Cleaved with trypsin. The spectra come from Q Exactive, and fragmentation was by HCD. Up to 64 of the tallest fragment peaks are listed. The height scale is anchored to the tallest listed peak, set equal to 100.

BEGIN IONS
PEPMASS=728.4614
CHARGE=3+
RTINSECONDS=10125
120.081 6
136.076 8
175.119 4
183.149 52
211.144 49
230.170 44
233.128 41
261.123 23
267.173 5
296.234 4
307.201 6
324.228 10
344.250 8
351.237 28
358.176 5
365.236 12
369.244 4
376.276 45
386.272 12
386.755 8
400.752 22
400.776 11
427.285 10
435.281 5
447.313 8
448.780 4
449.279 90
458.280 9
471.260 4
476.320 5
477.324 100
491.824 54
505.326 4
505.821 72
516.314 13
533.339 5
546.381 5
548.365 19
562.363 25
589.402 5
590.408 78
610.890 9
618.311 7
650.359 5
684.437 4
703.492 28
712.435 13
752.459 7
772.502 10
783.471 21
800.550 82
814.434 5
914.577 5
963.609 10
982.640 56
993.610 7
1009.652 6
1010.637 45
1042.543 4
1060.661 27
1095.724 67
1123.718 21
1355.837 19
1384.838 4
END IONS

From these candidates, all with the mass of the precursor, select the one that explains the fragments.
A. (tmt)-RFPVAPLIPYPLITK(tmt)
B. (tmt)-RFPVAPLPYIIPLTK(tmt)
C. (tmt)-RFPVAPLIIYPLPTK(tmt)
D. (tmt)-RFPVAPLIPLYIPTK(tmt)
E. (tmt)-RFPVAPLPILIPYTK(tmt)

Candidate A.

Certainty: secure, 99%
Identified fragments: F immonium at 120.081; Y immonium at 136.076; internal-PL-CO at 183.149; internal-PL at 211.144; tag ion at 230.170; internal-PY-CO at 233.128; internal-PY at 261.123; b2²⁺ at 267.173; internal-PLI at 324.228; internal-PYP at 358.176; b4²⁺ at 365.236; y1 at 376.276; b1 at 386.272; b5²⁺ at 400.752; y5²⁺ at 400.776; b6²⁺ at 449.279; internal-IPYP at 471.260; y2 at 477.324; b7²⁺ at 505.821; b2-NH3 at 516.314; b2 at 533.339; b8²⁺ at 562.363; y3 at 590.408; b9²⁺ at 610.890; y4 at 703.492; b4-NH3 at 712.435; b5-NH3 at 783.471; y5 at 800.550; y6 at 963.609; a7 at 982.640; b7-NH3 at 993.610; b7 at 1010.637; y7 at 1060.661; a8 at 1095.724; b8 at 1123.718